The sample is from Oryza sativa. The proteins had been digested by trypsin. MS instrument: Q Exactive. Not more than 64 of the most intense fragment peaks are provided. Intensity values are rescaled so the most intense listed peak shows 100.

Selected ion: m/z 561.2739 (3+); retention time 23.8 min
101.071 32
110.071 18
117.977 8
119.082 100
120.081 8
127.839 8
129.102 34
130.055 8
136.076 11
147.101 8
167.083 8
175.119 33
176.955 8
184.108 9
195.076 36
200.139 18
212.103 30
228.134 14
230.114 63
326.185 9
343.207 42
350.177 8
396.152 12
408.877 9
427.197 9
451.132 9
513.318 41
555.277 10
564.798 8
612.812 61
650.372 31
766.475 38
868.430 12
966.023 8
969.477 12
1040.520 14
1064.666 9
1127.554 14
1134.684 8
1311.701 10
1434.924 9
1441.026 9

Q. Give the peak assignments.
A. 175.119 [y(1) +R], 343.207 [y(3) +PA], 513.318 [y(5) +GL], 650.372 [y(6) +H], 868.430 [y(8) +SM], 969.477 [y(9) +T], 1040.520 [y(10) +A], 1127.554 [y(11) +S], 612.812 [y(12)^2 +P], 230.114 [b(2) +TQ], 326.185 [y(3)-NH3], 212.103 [b(2)-H2O], 555.277 [prec-H2O^3], 101.071 [imm Q], 110.071 [imm H]

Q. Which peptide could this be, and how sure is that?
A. TQGGNPSATSMHGLPAR
Est. probability: 99%
Could also be: n/a

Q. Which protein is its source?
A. Calreticulin interacted protein (OJ1197_D06.121-2, Q69VS3), residues 438 to 454 (not unique: other genes encoding it, 2).

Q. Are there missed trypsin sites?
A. There are none.

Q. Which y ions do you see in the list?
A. y1, y3, y5, y6, y8, y9, y10, y11 and y12.

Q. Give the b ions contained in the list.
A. b2.